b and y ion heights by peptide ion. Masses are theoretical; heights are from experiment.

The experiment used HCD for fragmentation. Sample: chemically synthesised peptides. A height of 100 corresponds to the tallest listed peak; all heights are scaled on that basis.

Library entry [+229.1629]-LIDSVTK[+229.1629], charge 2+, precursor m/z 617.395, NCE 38
(332.216, 4) [y4++]
(343.254, 68) [b1]
(376.276, 100) [y1]
(456.338, 28) [b2]
(477.323, 34) [y2]
(571.365, 67) [b3]
(576.392, 12) [y3]
(658.397, 22) [b4]
(663.424, 59) [y4]
(757.466, 20) [b5]
(778.451, 31) [y5]
(858.513, 10) [b6]
(891.535, 32) [y6]

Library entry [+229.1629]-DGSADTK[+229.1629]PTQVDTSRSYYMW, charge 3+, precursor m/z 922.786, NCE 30
(205.097, 14) [y1]
(336.138, 7) [y2]
(345.197, 43) [b1]
(567.314, 100) [b7++]
(615.840, 7) [b8++]
(666.364, 7) [b9++]
(675.315, 93) [b5]
(730.393, 29) [b10++]
(779.927, 21) [b11++]
(837.441, 86) [b12++]
(995.998, 14) [y14++]
(1046.522, 86) [y15++]
(1093.477, 43) [y8]
(1208.504, 14) [y9]
(1211.581, 21) [y19++]
(1307.573, 7) [y10]
(1633.732, 21) [y13]

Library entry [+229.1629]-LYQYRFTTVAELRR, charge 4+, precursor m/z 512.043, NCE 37
(175.119, 41) [y1]
(222.656, 100) [y3++]
(287.177, 2) [y4++]
(322.696, 6) [y5++]
(331.220, 2) [y2]
(343.254, 16) [b1]
(372.230, 4) [y6++]
(416.911, 1) [y10+++]
(422.754, 10) [y7++]
(444.304, 3) [y3]
(471.265, 2) [y11+++]
(473.277, 13) [y8++]
(477.274, 8) [b5++]
(506.318, 23) [b2]
(546.812, 25) [y9++]
(550.808, 2) [b6++]
(568.306, 7) [y13+++]
(573.347, 4) [y4]
(601.332, 10) [b7++]
(624.351, 11) [b13+++]
(634.376, 15) [b3]
(644.384, 7) [y5]
(651.856, 29) [b8++]
(701.390, 16) [b9++]
(736.909, 15) [b10++]
(770.423, 2) [y12++]
(797.440, 2) [b4]
(801.430, 27) [b11++]
(851.955, 2) [y13++]
(857.972, 1) [b12++]

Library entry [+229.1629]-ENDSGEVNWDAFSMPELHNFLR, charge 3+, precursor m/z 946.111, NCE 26
(175.119, 6) [y1]
(513.280, 44) [y8++]
(549.314, 9) [y4]
(578.800, 9) [y9++]
(588.283, 9) [b3]
(622.316, 9) [y10++]
(675.315, 6) [b4]
(686.373, 12) [y5]
(695.850, 9) [y11++]
(731.369, 9) [y12++]
(732.336, 6) [b5]
(788.882, 3) [y13++]
(799.457, 6) [y6]
(861.379, 34) [b6]
(881.922, 3) [y14++]
(928.500, 3) [y7]
(938.944, 3) [y15++]
(960.447, 41) [b7]
(1025.553, 100) [y8]
(1074.490, 41) [b8]
(1144.510, 3) [b18++]
(1156.593, 19) [y9]
(1243.625, 28) [y10]
(1260.569, 6) [b9]
(1375.596, 9) [b10]
(1390.694, 12) [y11]
(1446.633, 9) [b11]
(1461.731, 9) [y12]
(1576.758, 6) [y13]
(1593.702, 3) [b12]
(1680.734, 3) [b13]
(1811.774, 3) [b14]

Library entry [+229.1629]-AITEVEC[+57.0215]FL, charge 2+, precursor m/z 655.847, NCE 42
(132.102, 3) [y1]
(279.170, 12) [y2]
(301.207, 23) [b1]
(414.291, 26) [b2]
(515.339, 19) [b3]
(644.382, 100) [b4]
(743.450, 36) [b5]
(872.493, 24) [b6]
(1032.523, 2) [b7]

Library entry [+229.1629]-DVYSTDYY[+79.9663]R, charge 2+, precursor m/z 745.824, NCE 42
(175.119, 56) [y1]
(345.197, 100) [b1]
(418.149, 10) [y2]
(444.266, 42) [b2]
(581.212, 66) [y3]
(607.329, 26) [b3]
(694.361, 12) [b4]
(696.239, 5) [y4]
(795.409, 3) [b5]
(797.287, 4) [y5]
(884.319, 6) [y6]
(910.436, 34) [b6]
(1047.382, 4) [y7]
(1073.499, 2) [b7]
(1146.450, 8) [y8]
(1316.529, 2) [b8]

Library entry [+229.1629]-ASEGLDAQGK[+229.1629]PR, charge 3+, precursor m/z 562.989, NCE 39
(175.119, 15) [y1]
(272.172, 8) [y2]
(301.207, 8) [b1]
(343.729, 3) [y4++]
(388.239, 5) [b2]
(443.277, 100) [y6++]
(517.282, 10) [b3]
(574.303, 18) [b4]
(585.843, 8) [y9++]
(686.451, 5) [y4]
(687.387, 8) [b5]
(693.881, 10) [y11++]
(708.398, 10) [b10++]
(756.925, 8) [b11++]
(802.414, 38) [b6]
(873.452, 3) [b7]
(885.547, 3) [y6]

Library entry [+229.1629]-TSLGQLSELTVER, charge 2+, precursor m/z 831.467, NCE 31
(175.119, 100) [y1]
(304.162, 8) [y2]
(331.218, 53) [b1]
(403.230, 13) [y3]
(418.250, 42) [b2]
(504.278, 13) [y4]
(531.334, 50) [b3]
(588.355, 20) [b4]
(617.362, 45) [y5]
(716.414, 45) [b5]
(746.404, 10) [y6]
(829.498, 51) [b6]
(833.436, 36) [y7]
(916.530, 22) [b7]
(946.520, 28) [y8]
(1045.573, 63) [b8]
(1074.579, 16) [y9]
(1131.600, 68) [y10]
(1158.657, 33) [b9]
(1244.684, 30) [y11]
(1259.704, 21) [b10]
(1331.717, 75) [y12]
(1358.773, 15) [b11]
(1487.815, 52) [b12]

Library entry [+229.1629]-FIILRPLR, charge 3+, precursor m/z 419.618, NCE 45
(175.119, 61) [y1]
(288.203, 8) [y2]
(327.724, 1) [y5++]
(377.239, 100) [b1]
(384.266, 3) [y6++]
(385.256, 34) [y3]
(440.808, 3) [y7++]
(490.323, 53) [b2]
(603.407, 12) [b3]
(654.441, 1) [y5]
(716.491, 2) [b4]
(767.525, 1) [y6]

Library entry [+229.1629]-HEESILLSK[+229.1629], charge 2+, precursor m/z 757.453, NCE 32
(367.229, 77) [b1]
(376.276, 100) [y1]
(463.308, 84) [y2]
(496.272, 55) [b2]
(576.392, 66) [y3]
(625.314, 61) [b3]
(689.476, 72) [y4]
(712.346, 49) [b4]
(802.560, 24) [y5]
(825.430, 60) [b5]
(889.592, 47) [y6]
(938.514, 71) [b6]
(1018.635, 47) [y7]
(1051.599, 54) [b7]
(1138.631, 18) [b8]
(1147.677, 72) [y8]